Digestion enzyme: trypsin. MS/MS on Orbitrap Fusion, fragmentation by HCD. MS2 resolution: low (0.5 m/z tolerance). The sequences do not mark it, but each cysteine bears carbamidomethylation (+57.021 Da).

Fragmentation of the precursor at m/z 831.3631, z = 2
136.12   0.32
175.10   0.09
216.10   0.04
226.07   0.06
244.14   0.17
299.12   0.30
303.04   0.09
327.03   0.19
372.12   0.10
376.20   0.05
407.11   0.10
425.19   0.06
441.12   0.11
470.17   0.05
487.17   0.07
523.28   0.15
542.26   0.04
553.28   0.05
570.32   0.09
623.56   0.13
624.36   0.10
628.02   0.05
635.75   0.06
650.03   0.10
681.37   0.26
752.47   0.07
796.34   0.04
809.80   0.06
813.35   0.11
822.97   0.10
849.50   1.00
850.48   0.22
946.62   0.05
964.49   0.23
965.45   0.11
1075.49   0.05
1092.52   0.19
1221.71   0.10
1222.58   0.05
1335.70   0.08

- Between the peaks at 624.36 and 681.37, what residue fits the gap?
  gap=57.01; residue=glycine (G); residue mass=57.02

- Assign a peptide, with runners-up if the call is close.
  YYNEQDPAGTGYQR (99%)

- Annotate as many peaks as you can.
  y1 +R (175.10); y2 +Q (303.04); y4 +GY (523.28); y5 +T (624.36); y6 +G (681.37); y7 +A (752.47); y8 +P (849.50); y8^2+ (425.19); y9 +D (964.49); y10 +Q (1092.52); y11 +E (1221.71); y12 +N (1335.70); b2 +YY (327.03); b3 +N (441.12); b4 +E (570.32); b6 +QD (813.35); y9-H2O (946.62); y10-NH3 (1075.49); b4-NH3 (553.28); b6-NH3 (796.34); a2 (299.12); a4 (542.26); y8 M+1 (850.48); y9 M+1 (965.45); y11 M+1 (1222.58)